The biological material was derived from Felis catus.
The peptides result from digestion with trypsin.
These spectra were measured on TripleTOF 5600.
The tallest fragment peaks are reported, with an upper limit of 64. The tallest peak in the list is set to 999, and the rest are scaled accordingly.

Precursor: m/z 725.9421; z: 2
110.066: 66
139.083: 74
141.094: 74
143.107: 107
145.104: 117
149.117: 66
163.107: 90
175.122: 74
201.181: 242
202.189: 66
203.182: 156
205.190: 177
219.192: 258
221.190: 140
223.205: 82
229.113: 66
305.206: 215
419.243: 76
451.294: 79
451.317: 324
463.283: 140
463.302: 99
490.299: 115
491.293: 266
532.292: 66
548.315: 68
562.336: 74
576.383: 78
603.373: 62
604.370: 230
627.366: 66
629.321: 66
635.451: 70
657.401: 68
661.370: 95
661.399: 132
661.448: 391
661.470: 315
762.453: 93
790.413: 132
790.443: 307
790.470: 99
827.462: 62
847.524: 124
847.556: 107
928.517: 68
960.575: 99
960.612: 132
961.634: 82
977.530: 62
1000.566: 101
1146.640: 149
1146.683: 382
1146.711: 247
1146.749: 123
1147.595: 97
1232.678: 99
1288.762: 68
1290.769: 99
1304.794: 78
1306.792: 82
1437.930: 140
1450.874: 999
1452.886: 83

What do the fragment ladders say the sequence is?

For the precursor at m/z 725.9421 in charge state 2+, the neutral mass is 1449.870 Da.

From the C-terminus, the y series, with water plus one proton (19.018) as its origin:
y1 451.317: +432.299 = K(+304.21)
y3 661.448: +210.131 = a gap that fits L/I + P (order open)
y ion 847.524: +186.076 = a gap that fits W, or A + D, or E + G (order open)
y ion 960.612: +113.088 = L/I
The gap from the last y ion to the whole peptide (MH+) is 490.26, which corresponds to W with the terminal +304.21

b ladder, starting at 1.007 for a proton, read from the N-terminus:
b1 491.293: +490.286 = W with the terminal +304.21
b2 604.370: +113.077 = L/I
b3 661.399: +57.029 = G
b4 790.443: +129.044 = E
b6 1000.566: +210.123 = a gap that fits L/I + P (order open)
From the final b ion to the whole peptide (MH+ minus water): 432.30 = K(+304.21)

Putting the steps together: (itraq8)-WLGE<gap 210.123>K(itraq8). This is not a full sequence. Each L may be isoleucine.

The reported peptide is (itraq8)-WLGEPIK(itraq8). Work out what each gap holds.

Gap 210.123 -> PI (210.137)
The whole peptide comes to 1449.881 Da, against 1449.870 measured.

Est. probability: 0.95
Labelled peaks: 451.32 y1; 463.30 a1; 491.29 b1; 576.38 a2; 604.37 b2; 661.40 b3; 661.45 y3; 790.44 b4; 847.52 y5; 960.61 y6; 1000.57 b6